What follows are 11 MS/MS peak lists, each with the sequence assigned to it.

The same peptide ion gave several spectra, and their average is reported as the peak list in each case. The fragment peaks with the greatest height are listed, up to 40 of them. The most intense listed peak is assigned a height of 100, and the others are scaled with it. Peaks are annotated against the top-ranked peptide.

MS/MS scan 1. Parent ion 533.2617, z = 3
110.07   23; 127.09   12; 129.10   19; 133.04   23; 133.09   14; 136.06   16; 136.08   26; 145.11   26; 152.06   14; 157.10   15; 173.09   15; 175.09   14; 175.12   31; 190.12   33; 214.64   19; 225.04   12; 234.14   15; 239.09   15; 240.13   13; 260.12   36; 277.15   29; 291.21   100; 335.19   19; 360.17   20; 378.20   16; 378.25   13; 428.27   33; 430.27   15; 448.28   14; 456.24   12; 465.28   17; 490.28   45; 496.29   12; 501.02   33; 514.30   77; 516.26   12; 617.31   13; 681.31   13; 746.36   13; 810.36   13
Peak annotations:
| m/z | ion |
|---|---|
| 291.21 | y_1 +K[iTRAQ4plex] |
| 428.27 | y_2 +H |
| 214.64 | y_2^2 |
| 516.26 | y_7^2 |
| 681.31 | b_4 |
| 810.36 | b_5 +E |
| 617.31 | b_4-CH4SO |
| 746.36 | b_5-CH4SO |
| 110.07 | immonium H |
| 133.04 | immonium C(cam) |
| 145.11 | intact tag |
ID: [iTRAQ4plex]-FM[Oxidation]QNEC[Carbamidomethyl]LSHK[iTRAQ4plex] 0.99

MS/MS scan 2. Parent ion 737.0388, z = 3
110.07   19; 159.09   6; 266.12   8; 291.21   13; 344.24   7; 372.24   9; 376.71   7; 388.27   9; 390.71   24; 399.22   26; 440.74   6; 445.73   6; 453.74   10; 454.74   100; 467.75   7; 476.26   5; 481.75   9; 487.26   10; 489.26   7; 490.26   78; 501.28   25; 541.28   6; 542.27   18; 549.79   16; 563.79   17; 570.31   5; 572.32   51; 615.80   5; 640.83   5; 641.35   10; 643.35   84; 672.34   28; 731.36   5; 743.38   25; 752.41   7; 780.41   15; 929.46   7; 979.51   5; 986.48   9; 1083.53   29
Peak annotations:
| m/z | ion |
|---|---|
| 487.26 | y_5 |
| 672.34 | y_7 +GQ |
| 743.38 | y_8 +A |
| 929.46 | y_9 +W |
| 986.48 | y_10 +G |
| 1083.53 | y_11 +P |
| 542.27 | y_11^2 |
| 615.80 | y_12^2 +F |
| 372.24 | b_3 +[iTRAQ4plex]-GAV |
| 501.28 | b_4 +E |
| 572.32 | b_5 +A |
| 643.35 | b_6 +A |
| 780.41 | b_7 +H |
| 390.71 | b_7^2 |
| 454.74 | b_8^2 +Q |
| 979.51 | b_9 +A |
| 490.26 | b_9^2 |
| 563.79 | b_10^2 +F |
| 640.83 | b_12^2 +PG |
| 445.73 | b_8-H2O^2 |
| 481.75 | b_9-NH3^2 |
| 344.24 | a_3 |
| 752.41 | a_7 |
| 731.36 | parent-NH3^3 |
| 266.12 | internal HQ |
| 110.07 | immonium H |
| 159.09 | immonium W |
ID: [iTRAQ4plex]-GAVEAAHQAFPGWAGQSPGAR 0.99

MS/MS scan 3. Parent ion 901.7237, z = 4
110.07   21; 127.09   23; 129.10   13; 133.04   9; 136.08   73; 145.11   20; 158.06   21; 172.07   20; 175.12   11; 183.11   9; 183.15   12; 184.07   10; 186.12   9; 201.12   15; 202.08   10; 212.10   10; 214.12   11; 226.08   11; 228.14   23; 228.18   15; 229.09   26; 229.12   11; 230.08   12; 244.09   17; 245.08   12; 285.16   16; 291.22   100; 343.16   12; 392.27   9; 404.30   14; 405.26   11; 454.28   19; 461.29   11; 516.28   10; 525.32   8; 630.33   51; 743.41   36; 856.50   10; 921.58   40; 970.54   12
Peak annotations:
| m/z | ion |
|---|---|
| 291.22 | y_1 +K[iTRAQ4plex] |
| 921.58 | y_5 |
| 461.29 | y_5^2 |
| 516.28 | b_3 +[iTRAQ4plex]-EEL |
| 630.33 | b_4 +N |
| 743.41 | b_5 +I |
| 856.50 | b_6 +L |
| 970.54 | b_7 +N |
| 183.11 | internal IS-H2O |
| 184.07 | internal SN-H2O |
| 186.12 | internal NV-CO |
| 201.12 | internal IS |
| 202.08 | internal SN |
| 212.10 | internal PN |
| 214.12 | internal NV |
| 228.14 | internal LN |
| 229.12 | internal VE |
| 230.08 | internal ND |
| 343.16 | internal NVE |
| 133.04 | immonium C(cam) |
| 136.08 | immonium Y |
| 145.11 | intact tag |
ID: [iTRAQ4plex]-EELNILNVEYSNDISC[Carbamidomethyl]LNFSAIPNFK[iTRAQ4plex]K[iTRAQ4plex] 0.90

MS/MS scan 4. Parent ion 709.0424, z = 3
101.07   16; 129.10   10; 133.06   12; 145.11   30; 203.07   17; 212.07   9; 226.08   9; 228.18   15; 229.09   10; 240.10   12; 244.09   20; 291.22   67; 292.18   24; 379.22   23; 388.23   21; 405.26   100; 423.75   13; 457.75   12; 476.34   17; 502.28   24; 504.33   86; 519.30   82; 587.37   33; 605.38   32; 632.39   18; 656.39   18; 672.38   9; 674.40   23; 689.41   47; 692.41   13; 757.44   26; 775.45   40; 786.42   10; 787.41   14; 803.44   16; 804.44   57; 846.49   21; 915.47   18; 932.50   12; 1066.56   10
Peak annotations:
| m/z | ion |
|---|---|
| 291.22 | y_1 +K[iTRAQ4plex] |
| 519.30 | y_3 +NN |
| 632.39 | y_4 +I |
| 689.41 | y_5 +G |
| 803.44 | y_6 +N |
| 292.18 | b_1 +[iTRAQ4plex]-F |
| 405.26 | b_2 +L |
| 504.33 | b_3 +V |
| 605.38 | b_4 +T |
| 692.41 | b_5 +S |
| 1066.56 | b_9 |
| 388.23 | y_2-NH3 |
| 502.28 | y_3-NH3 |
| 672.38 | y_5-NH3 |
| 786.42 | y_6-NH3 |
| 457.75 | y_7-NH3^2 |
| 587.37 | b_4-H2O |
| 674.40 | b_5-H2O |
| 775.45 | b_6-H2O |
| 846.49 | b_7-H2O |
| 476.34 | a_3 |
| 203.07 | internal SD |
| 229.09 | internal NN |
| 244.09 | internal DQ |
| 101.07 | immonium Q |
| 145.11 | intact tag |
ID: [iTRAQ4plex]-FLVTSTASDQQNGINNK[iTRAQ4plex] 0.99

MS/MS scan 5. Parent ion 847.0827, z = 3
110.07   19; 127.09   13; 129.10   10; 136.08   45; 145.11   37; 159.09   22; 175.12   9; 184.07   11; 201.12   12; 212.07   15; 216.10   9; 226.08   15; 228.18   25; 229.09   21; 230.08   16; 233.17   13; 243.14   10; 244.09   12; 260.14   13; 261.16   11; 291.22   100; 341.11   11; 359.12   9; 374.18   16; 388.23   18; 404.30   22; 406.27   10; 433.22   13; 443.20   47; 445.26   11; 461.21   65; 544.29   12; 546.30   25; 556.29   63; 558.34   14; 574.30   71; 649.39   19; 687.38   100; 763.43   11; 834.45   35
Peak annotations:
| m/z | ion |
|---|---|
| 291.22 | y_1 +K[iTRAQ4plex] |
| 649.39 | y_4 +MLN |
| 763.43 | y_5 +N |
| 260.14 | b_1 +[iTRAQ4plex]-D |
| 374.18 | b_2 +N |
| 461.21 | b_3 +S |
| 574.30 | b_4 +I |
| 687.38 | b_5 +L |
| 834.45 | b_6 +F |
| 388.23 | y_2-NH3 |
| 443.20 | b_3-H2O |
| 556.29 | b_4-H2O |
| 433.22 | a_3 |
| 546.30 | a_4 |
| 201.12 | internal SI |
| 216.10 | internal EN-CO |
| 226.08 | internal EN-H2O |
| 229.09 | internal NN |
| 230.08 | internal ND |
| 233.17 | internal LF-CO |
| 243.14 | internal LE |
| 244.09 | internal EN |
| 261.16 | internal LF |
| 341.11 | internal END-H2O |
| 359.12 | internal END |
| 145.11 | intact tag |
ID: [iTRAQ4plex]-DNSILFLENDENNNNMLNK[iTRAQ4plex] 0.99

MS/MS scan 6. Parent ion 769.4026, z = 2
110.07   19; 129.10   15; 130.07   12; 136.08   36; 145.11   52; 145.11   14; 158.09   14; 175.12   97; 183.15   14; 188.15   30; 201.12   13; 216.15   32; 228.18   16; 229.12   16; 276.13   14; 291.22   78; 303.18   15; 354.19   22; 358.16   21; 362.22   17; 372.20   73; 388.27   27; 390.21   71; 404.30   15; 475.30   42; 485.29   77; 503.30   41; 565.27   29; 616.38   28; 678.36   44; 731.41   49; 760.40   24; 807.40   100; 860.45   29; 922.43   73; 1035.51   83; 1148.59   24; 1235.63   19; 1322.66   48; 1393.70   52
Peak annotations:
| m/z | ion |
|---|---|
| 175.12 | y_1 +R |
| 565.27 | y_4 +FQD |
| 678.36 | y_5 +L |
| 807.40 | y_6 +E |
| 922.43 | y_7 +D |
| 1035.51 | y_8 +I |
| 1148.59 | y_9 +I |
| 1235.63 | y_10 +S |
| 1322.66 | y_11 +S |
| 216.15 | b_1 +[iTRAQ4plex]-A |
| 303.18 | b_2 +S |
| 390.21 | b_3 +S |
| 503.30 | b_4 +I |
| 616.38 | b_5 +I |
| 731.41 | b_6 +D |
| 860.45 | b_7 +E |
| 158.09 | y_1-NH3 |
| 372.20 | b_3-H2O |
| 485.29 | b_4-H2O |
| 188.15 | a_1 |
| 362.22 | a_3 |
| 475.30 | a_4 |
| 760.40 | parent-H2O^2 |
| 201.12 | internal SI |
| 229.12 | internal ID |
| 276.13 | internal FQ |
| 358.16 | internal IDE |
| 145.11 | intact tag |
ID: [iTRAQ4plex]-ASSIIDELFQDR 0.99

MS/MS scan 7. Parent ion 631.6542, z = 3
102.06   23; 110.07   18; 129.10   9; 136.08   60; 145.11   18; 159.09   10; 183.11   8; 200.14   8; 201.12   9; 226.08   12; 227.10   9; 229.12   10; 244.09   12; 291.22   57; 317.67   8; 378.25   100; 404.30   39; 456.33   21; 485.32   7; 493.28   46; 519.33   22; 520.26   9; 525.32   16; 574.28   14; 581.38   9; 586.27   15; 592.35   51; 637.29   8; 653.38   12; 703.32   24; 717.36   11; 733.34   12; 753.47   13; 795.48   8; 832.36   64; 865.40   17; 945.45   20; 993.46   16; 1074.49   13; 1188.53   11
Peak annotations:
| m/z | ion |
|---|---|
| 291.22 | y_1 +K[iTRAQ4plex] |
| 378.25 | y_2 +S |
| 493.28 | y_3 +D |
| 592.35 | y_4 +V |
| 574.28 | b_3 +[iTRAQ4plex]-EWN |
| 703.32 | b_4 +E |
| 832.36 | b_5 +E |
| 945.45 | b_6 +I |
| 1074.49 | b_7 +E |
| 1188.53 | b_8 +N |
| 226.08 | internal NE-H2O |
| 244.09 | internal NE |
| 102.06 | immonium E |
| 159.09 | immonium W |
| 145.11 | intact tag |
ID: [iTRAQ4plex]-EWNEEIENIVDSK[iTRAQ4plex] 0.99

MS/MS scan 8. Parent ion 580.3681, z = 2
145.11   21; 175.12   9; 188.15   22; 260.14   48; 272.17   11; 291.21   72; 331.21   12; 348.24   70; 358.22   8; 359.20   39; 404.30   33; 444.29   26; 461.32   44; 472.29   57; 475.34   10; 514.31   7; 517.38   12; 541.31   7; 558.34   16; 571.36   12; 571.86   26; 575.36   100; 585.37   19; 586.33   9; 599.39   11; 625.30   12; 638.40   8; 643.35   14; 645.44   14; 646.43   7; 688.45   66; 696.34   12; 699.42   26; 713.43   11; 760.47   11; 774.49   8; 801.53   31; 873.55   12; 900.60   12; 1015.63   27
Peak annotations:
| m/z | ion |
|---|---|
| 291.21 | y_1 +K[iTRAQ4plex] |
| 348.24 | y_2 +G |
| 461.32 | y_3 +L |
| 575.36 | y_4 +N |
| 688.45 | y_5 +I |
| 801.53 | y_6 +L |
| 900.60 | y_7 +V |
| 260.14 | b_1 +[iTRAQ4plex]-D |
| 359.20 | b_2 +V |
| 472.29 | b_3 +L |
| 585.37 | b_4 +I |
| 699.42 | b_5 +N |
| 558.34 | y_4-NH3 |
| 331.21 | a_2 |
| 444.29 | a_3 |
| 571.36 | parent-H2O^2 |
| 571.86 | parent-NH3^2 |
| 145.11 | intact tag |
ID: [iTRAQ4plex]-DVLINLGK[iTRAQ4plex] 0.99

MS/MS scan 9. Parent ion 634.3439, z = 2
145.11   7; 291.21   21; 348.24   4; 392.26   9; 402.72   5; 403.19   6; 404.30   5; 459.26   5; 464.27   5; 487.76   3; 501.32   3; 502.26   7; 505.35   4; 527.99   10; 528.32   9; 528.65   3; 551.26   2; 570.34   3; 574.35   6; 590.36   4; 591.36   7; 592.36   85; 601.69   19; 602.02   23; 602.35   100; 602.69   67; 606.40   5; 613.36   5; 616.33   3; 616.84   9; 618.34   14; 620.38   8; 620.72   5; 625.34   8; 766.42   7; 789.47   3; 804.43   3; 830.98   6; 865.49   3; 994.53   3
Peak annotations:
| m/z | ion |
|---|---|
| 291.21 | y_1 +K[iTRAQ4plex] |
| 392.26 | y_2 +T |
| 505.35 | y_3 +L |
| 606.40 | y_4 +T |
| 766.42 | y_5 +C[Carbamidomethyl] |
| 865.49 | y_6 +V |
| 994.53 | y_7 +E |
| 403.19 | b_2 +[iTRAQ4plex]-EE |
| 502.26 | b_3 +V |
| 625.34 | parent-H2O^2 |
| 145.11 | intact tag |
ID: [iTRAQ4plex]-EEVC[Carbamidomethyl]TLTK[iTRAQ4plex] 0.90

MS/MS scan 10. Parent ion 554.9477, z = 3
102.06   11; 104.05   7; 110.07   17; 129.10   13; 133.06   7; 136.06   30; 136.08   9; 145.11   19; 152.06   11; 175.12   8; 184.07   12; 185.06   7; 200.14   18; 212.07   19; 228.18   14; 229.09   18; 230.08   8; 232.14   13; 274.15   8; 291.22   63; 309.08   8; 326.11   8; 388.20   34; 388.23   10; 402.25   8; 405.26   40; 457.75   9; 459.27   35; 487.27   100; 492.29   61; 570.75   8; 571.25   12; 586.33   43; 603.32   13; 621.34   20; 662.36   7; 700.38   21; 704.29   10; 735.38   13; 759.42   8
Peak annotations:
| m/z | ion |
|---|---|
| 291.22 | y_1 +K[iTRAQ4plex] |
| 405.26 | y_2 +N |
| 492.29 | y_3 +S |
| 621.34 | y_4 +E |
| 735.38 | y_5 +N |
| 274.15 | b_1 +[iTRAQ4plex]-E |
| 388.20 | b_2 +N |
| 487.27 | b_3 +V |
| 586.33 | b_4 +V |
| 700.38 | b_5 +N |
| 388.23 | y_2-NH3 |
| 603.32 | y_4-H2O |
| 459.27 | a_3 |
| 229.09 | internal NN |
| 102.06 | immonium E |
| 145.11 | intact tag |
ID: [iTRAQ4plex]-ENVVNNNNESNK[iTRAQ4plex] 0.99

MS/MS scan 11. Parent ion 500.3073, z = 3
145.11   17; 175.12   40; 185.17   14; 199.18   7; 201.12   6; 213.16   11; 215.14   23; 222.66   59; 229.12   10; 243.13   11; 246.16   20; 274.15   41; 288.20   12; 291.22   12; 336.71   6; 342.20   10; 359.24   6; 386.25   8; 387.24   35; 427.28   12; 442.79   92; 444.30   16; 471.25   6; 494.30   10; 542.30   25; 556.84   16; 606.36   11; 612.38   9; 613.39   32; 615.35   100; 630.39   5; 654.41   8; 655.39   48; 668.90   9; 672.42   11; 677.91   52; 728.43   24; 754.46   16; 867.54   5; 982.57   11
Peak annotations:
| m/z | ion |
|---|---|
| 175.12 | y_1 +R |
| 288.20 | y_2 +I |
| 444.30 | y_3 +R |
| 222.66 | y_3^2 |
| 672.42 | y_5 +LD |
| 336.71 | y_5^2 |
| 386.25 | y_6^2 +V |
| 442.79 | y_7^2 +L |
| 556.84 | y_9^2 +ID |
| 613.39 | y_10^2 +I |
| 274.15 | b_1 +[iTRAQ4plex]-E |
| 387.24 | b_2 +I |
| 615.35 | b_4 +ID |
| 728.43 | b_5 +L |
| 606.36 | b_9^2 |
| 427.28 | y_3-NH3 |
| 542.30 | y_4-NH3 |
| 654.41 | y_5-H2O |
| 655.39 | y_5-NH3 |
| 754.46 | y_6-NH3 |
| 867.54 | y_7-NH3 |
| 982.57 | y_8-NH3 |
| 246.16 | a_1 |
| 359.24 | a_2 |
| 494.30 | parent-H2O^3 |
| 185.17 | internal LV-CO |
| 201.12 | internal ID-CO |
| 213.16 | internal LV |
| 229.12 | internal ID |
| 342.20 | internal IID |
| 145.11 | intact tag |
ID: [iTRAQ4plex]-EIIDLVLDRIR 0.99

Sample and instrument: The specimen is from Plasmodium falciparum. Acquired with HCD fragmentation.